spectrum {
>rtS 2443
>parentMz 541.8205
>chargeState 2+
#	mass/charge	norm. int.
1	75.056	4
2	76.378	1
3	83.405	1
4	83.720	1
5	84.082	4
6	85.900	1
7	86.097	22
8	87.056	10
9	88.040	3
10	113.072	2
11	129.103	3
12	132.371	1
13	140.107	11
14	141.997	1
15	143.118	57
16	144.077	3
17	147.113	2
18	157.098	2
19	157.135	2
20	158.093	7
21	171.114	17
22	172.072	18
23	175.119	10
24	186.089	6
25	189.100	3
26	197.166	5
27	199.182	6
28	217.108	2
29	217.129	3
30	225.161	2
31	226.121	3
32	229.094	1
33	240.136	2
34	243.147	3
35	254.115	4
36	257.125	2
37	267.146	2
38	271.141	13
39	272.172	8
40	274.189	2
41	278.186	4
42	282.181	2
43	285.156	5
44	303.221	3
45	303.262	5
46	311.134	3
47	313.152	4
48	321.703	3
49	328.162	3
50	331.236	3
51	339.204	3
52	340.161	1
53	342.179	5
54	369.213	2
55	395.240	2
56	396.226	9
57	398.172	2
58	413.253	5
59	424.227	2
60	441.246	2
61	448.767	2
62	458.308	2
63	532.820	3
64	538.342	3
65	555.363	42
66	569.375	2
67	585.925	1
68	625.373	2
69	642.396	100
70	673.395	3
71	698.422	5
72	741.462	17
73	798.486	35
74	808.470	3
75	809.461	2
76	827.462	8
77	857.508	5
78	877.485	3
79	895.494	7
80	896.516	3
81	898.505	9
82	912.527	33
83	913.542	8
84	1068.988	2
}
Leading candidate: GINGVSPK(prop)VR (confidence 0.90)
Mods: propionylation on K8 | Elemental formula: C47H83N15O14 | Error: +1.9 ppm | Share of listed intensity explained: 72% | Bond coverage: 8 of 9 | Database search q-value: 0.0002 | From protein: Large ribosomal subunit protein uL30 (RPL7, P18124) | Location: 97-106 | Measured neutral mass: 1081.626 Da | Residues whose order the peaks leave open: G1-I2
Annotation: [(86.10, "immonium L/I"), (87.06, "immonium N"), (129.10, "int. GV-CO"), (143.12, "a2"), (144.08, "int. NG-CO"), (157.10, "int. GV"), (158.09, "y1-NH3"), (171.11, "b2"), (172.07, "int. NG"), (175.12, "y1"), (267.15, "b3-H2O"), (271.14, "int. NGV"), (274.19, "y2"), (282.18, "int. PK(prop)"), (285.16, "b3"), (321.70, "y5^2"), (342.18, "b4"), (369.21, "int. SPK(prop)"), (396.23, "b8-H2O^2"), (413.25, "a5"), (424.23, "b5-NH3"), (441.25, "b5"), (458.31, "y3"), (532.82, "precursor-H2O^2"), (538.34, "y4-NH3"), (555.36, "y4"), (625.37, "y5-NH3"), (642.40, "y5"), (741.46, "y6"), (798.49, "y7"), (809.46, "b8"), (895.49, "y8-NH3"), (912.53, "y8")]

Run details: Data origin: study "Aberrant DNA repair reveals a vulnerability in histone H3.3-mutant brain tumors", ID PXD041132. The biological material was derived from Homo sapiens. Sample details: strain: U2OS; material: cells (histone gel bands from total extract). Enzyme used for proteolysis: trypsin. Spectra were acquired by HCD fragmentation; the instrument was Q Exactive HF.